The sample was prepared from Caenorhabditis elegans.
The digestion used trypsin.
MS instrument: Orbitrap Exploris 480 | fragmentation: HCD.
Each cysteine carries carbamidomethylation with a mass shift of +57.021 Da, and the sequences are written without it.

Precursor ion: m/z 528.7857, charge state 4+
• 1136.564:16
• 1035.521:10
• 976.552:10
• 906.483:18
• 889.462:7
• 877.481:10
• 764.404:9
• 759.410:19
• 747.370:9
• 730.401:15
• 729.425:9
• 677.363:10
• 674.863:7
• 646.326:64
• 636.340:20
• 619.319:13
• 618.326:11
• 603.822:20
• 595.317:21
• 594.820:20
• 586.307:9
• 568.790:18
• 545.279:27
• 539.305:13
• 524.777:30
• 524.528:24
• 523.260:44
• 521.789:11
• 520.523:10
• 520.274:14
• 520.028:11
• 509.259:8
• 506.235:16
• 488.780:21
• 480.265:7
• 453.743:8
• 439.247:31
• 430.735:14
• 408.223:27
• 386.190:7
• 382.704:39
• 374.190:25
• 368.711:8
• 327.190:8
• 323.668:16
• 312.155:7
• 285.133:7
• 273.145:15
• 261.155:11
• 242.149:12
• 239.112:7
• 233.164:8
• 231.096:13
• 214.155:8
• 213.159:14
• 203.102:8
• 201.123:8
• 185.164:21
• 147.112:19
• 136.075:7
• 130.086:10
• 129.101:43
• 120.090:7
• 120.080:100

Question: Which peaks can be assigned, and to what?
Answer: [(147.112, "y(1) +K"), (261.155, "y(2) +N"), (408.223, "y(3) +F"), (545.279, "y(4) +H"), (273.145, "y(4)(2+)"), (646.326, "y(5) +T"), (323.668, "y(5)(2+)"), (759.410, "y(6) +L"), (906.483, "y(7) +F"), (453.743, "y(7)(2+)"), (1035.521, "y(8) +E"), (1136.564, "y(9) +T"), (568.790, "y(9)(2+)"), (618.326, "y(10)(2+) +V"), (674.863, "y(11)(2+) +L"), (619.319, "y(15)(3+)"), (523.260, "b(4)"), (636.340, "b(5) +I"), (764.404, "b(6) +Q"), (382.704, "b(6)(2+)"), (877.481, "b(7) +L"), (439.247, "b(7)(2+)"), (976.552, "b(8) +V"), (488.780, "b(8)(2+)"), (539.305, "b(9)(2+) +T"), (603.822, "b(10)(2+) +E"), (677.363, "b(11)(2+) +F"), (129.101, "y(1)-H2O"), (130.086, "y(1)-NH3"), (889.462, "y(7)-NH3"), (509.259, "y(8)-H2O(2+)"), (120.080, "b(2)-H2O(2+)"), (506.235, "b(4)-NH3"), (747.370, "b(6)-NH3"), (374.190, "b(6)-NH3(2+)"), (430.735, "b(7)-NH3(2+)"), (480.265, "b(8)-NH3(2+)"), (594.820, "b(10)-H2O(2+)"), (595.317, "b(10)-NH3(2+)"), (524.528, "p-NH3(4+)"), (185.164, "internal-LV-CO"), (201.123, "internal-VT"), (203.102, "internal-TE-CO"), (213.159, "internal-LV"), (214.155, "internal-IQ-CO"), (231.096, "internal-TE"), (239.112, "internal-TH"), (242.149, "internal-IQ"), (285.133, "internal-HF"), (524.777, "p-NH3(4+)+i")]

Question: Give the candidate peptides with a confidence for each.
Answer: KQEHIQLVTEFLTHFNK (99%)